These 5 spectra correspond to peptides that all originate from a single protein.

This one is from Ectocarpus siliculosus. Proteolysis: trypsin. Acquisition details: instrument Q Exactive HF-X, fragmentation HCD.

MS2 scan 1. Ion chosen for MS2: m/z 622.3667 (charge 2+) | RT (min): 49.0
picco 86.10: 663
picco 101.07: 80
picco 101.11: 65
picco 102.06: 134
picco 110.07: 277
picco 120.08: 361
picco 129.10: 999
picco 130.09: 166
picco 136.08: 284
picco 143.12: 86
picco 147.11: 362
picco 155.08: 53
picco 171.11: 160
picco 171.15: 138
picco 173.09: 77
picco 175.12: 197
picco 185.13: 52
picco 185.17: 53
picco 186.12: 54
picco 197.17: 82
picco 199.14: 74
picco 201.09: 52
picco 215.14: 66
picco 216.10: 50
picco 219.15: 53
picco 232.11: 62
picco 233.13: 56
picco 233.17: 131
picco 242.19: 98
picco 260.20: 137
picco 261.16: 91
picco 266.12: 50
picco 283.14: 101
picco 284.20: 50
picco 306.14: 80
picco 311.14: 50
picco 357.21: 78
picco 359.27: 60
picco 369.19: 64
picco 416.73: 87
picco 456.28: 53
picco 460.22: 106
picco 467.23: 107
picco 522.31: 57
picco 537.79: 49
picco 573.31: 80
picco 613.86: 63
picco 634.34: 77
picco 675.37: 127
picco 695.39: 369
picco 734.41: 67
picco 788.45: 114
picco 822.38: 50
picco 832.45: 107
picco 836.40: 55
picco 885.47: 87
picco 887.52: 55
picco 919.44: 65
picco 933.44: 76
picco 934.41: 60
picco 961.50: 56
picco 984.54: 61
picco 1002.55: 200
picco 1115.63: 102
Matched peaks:
y1+ 147.11
y2+ 260.20
y3+ 359.27
y6+ 675.37
y7+ 788.45
y8+ 887.52
y9+ 1002.55
y10+ 1115.63
b2+ 242.19
b3+ 357.21
b4+ 456.28
b8+ 885.47
b9+ 984.54
y1-H2O+ 129.10
y1-NH3+ 130.09
a1+ 101.11
parent-NH3++ 613.86
imm L/I 86.10
Peptide matches:
1. KLDVISNDVLK, firm, 99%
Further peaks fit a co-eluting peptide: VALEHPIYFR (2+, m/z 622.84): b2+ 171.11, y1+ 175.12, b3+ 284.20, y5+ 695.39, y6+ 832.45, y7+ 961.50

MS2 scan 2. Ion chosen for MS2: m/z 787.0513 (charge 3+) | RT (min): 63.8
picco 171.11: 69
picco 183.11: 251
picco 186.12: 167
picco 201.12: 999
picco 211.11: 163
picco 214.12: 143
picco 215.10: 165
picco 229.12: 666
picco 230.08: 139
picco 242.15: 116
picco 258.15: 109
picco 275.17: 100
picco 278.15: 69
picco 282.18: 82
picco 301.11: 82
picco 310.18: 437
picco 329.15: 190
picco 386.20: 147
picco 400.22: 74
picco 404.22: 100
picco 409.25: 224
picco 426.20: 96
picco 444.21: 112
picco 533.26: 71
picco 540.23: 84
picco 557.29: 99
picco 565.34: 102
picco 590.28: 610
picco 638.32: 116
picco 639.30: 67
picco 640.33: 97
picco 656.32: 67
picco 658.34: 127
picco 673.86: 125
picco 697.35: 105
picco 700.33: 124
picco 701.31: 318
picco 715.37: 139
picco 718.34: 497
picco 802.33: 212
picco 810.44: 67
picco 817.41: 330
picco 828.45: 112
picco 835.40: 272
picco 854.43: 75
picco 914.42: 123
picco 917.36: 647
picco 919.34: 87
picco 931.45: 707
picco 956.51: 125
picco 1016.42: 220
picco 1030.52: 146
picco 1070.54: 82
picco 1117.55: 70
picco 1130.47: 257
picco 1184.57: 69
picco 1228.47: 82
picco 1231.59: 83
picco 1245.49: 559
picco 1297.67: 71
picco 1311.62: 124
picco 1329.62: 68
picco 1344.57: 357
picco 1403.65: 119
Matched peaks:
y2+ 275.17
y3+ 404.22
y4+ 533.26
y5+ 590.28
y6+ 718.34
y7+ 817.41
y8+ 931.45
y9+ 1030.52
y10+ 1117.55
y12+ 1231.59
y14+ 1403.65
b3+ 242.15
b5+ 444.21
b6+ 557.29
b7+ 658.34
b8+ 715.37
b9+ 828.45
b10+ 956.51
b15+ 1329.62
y2-NH3+ 258.15
y3-H2O+ 386.20
y6-H2O+ 700.33
y6-NH3+ 701.31
y8-NH3+ 914.42
b7-H2O+ 640.33
b8-H2O+ 697.35
b9-H2O+ 810.44
b15-H2O+ 1311.62
GI internal 171.11
IS-H2O internal 183.11
VN-CO internal 186.12
IS internal 201.12
VN internal 214.12
DL internal 229.12
GDG internal 230.08
QGD internal 301.11
TGLQ internal 400.22
Peptide matches:
1. AGISDLTGLQGDGGSVNVQGEEQK, firm, 99%

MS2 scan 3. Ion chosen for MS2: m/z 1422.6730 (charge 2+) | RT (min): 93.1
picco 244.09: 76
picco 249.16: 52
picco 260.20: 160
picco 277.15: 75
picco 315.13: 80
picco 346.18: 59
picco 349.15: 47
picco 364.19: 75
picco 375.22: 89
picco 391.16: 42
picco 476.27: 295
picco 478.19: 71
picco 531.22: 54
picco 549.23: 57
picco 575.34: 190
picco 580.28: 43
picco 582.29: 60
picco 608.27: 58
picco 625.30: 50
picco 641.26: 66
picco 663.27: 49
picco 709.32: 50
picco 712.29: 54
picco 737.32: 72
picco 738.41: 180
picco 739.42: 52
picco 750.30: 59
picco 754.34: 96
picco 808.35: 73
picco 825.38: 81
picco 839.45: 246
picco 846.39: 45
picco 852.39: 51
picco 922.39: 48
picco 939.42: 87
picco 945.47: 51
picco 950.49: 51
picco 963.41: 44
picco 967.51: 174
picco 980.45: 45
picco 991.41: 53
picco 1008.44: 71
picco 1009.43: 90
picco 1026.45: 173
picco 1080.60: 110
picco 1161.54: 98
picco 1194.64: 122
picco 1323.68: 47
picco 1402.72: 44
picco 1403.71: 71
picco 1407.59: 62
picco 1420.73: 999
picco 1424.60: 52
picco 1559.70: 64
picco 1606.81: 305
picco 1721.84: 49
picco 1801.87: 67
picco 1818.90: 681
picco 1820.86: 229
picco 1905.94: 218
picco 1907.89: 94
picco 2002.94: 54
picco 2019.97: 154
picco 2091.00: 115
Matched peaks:
y2+ 260.20
y3+ 375.22
y4+ 476.27
y5+ 575.34
y6+ 738.41
y7+ 839.45
y8+ 967.51
y9+ 1080.60
y10+ 1194.64
y11+ 1323.68
y12+ 1420.73
y13+ 1606.81
y14+ 1721.84
y15+ 1818.90
y16+ 1905.94
y17+ 2019.97
y18+ 2091.00
b2+ 277.15
b3+ 364.19
b5+ 625.30
b6+ 754.34
b7+ 825.38
b8+ 939.42
b9+ 1026.45
b12+ 1424.60
y8-NH3+ 950.49
y12-H2O+ 1402.72
y12-NH3+ 1403.71
y15-NH3+ 1801.87
y17-NH3+ 2002.94
b3-H2O+ 346.18
b5-NH3+ 608.27
b6-NH3+ 737.32
b7-NH3+ 808.35
b8-NH3+ 922.39
b9-H2O+ 1008.44
b9-NH3+ 1009.43
b12-NH3+ 1407.59
a2+ 249.16
NE internal 244.09
NEA internal 315.13
SFN internal 349.15
FNE internal 391.16
SFNE internal 478.19
PENLQ internal 582.29
Peptide matches:
1. IYSFNEANSPDWPENLQTYVTDLK, firm, 99%

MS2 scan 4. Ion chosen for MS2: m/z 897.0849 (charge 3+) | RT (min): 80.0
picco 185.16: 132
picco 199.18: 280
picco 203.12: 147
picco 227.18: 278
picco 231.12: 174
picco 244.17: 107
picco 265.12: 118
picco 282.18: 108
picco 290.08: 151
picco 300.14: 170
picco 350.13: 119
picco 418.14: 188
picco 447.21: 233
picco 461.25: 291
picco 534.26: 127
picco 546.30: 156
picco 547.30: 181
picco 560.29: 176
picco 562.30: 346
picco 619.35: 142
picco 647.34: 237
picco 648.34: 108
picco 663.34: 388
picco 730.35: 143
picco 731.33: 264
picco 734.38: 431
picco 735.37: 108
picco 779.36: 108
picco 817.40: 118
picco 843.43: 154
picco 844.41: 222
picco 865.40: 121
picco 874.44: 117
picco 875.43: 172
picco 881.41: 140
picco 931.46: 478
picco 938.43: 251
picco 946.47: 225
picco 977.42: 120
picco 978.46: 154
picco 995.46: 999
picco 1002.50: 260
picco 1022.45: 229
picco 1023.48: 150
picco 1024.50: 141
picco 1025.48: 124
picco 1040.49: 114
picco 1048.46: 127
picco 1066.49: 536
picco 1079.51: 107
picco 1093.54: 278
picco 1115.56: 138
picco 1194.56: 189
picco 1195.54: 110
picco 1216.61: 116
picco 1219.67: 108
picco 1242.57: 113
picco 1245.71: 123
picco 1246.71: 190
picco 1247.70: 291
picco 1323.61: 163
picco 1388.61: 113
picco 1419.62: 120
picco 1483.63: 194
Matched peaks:
y4+ 461.25
y5+ 562.30
y6+ 663.34
y7+ 734.38
y8+ 881.41
y9+ 938.43
y10+ 995.46
y11+ 1066.49
y12+ 1194.56
y13+ 1323.61
y14+ 1483.63
b2+ 227.18
b6+ 647.34
b8+ 875.43
b9+ 946.47
b10+ 1093.54
y9-CH4SO+ 874.44
y10-CH4SO+ 931.46
y11-CH4SO+ 1002.50
y20-H2O++ 1048.46
a2+ 199.18
a6+ 619.35
C[Carbamidomethyl]E internal 290.08
APM internal 300.14
YEG internal 350.13
C[Carbamidomethyl]EQ internal 418.14
PMAF internal 447.21
PMAFI internal 560.29
Peptide matches:
1. LLYEGAPMAFIC[Carbamidomethyl]EQAGGM[Oxidation]ATTGTQR, firm, 99%

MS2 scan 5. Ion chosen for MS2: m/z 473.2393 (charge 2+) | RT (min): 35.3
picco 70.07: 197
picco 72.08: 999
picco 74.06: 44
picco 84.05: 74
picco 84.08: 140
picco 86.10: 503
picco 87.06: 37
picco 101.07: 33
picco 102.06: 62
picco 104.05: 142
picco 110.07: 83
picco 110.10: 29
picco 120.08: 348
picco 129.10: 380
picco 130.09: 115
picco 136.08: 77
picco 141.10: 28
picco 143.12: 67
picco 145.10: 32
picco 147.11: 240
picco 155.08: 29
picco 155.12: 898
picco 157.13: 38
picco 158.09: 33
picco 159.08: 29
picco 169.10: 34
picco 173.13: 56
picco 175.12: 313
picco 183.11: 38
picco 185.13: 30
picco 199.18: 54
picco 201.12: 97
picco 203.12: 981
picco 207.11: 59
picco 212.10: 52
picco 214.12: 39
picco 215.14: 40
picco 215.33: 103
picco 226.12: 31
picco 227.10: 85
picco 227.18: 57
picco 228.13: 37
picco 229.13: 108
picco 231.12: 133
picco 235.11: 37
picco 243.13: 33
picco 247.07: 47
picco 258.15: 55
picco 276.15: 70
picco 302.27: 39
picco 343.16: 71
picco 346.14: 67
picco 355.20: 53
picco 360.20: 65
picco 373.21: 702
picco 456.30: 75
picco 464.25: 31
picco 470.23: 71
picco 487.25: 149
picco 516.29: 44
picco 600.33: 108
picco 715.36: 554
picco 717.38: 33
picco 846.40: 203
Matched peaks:
y1+ 147.11
y2+ 276.15
y3+ 373.21
y4+ 487.25
y5+ 600.33
y6+ 715.36
y7+ 846.40
b2+ 231.12
b3+ 346.14
y1-H2O+ 129.10
y1-NH3+ 130.09
y2-H2O+ 258.15
y3-H2O+ 355.20
y4-NH3+ 470.23
a2+ 203.12
NP internal 212.10
PE internal 227.10
IN internal 228.13
MD internal 247.07
DIN internal 343.16
imm P 70.07
imm V 72.08
imm E-H2O 84.05
imm K-NH3 84.08
imm L/I 86.10
imm N 87.06
imm E 102.06
imm M 104.05
Peptide matches:
1. VMDINPEK, firm, 99%

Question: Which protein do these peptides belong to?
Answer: fructose-bisphosphatase (FBP, D8LLS2).

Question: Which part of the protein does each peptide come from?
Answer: AGISDLTGLQGDGGSVNVQGEEQK (104-127), KLDVISNDVLK (128-138), IYSFNEANSPDWPENLQTYVTDLK (276-299), LLYEGAPMAFICEQAGGMATTGTQR (346-370), VMDINPEK (371-378).

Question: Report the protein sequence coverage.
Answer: 92 of the 406 residues, or 23%.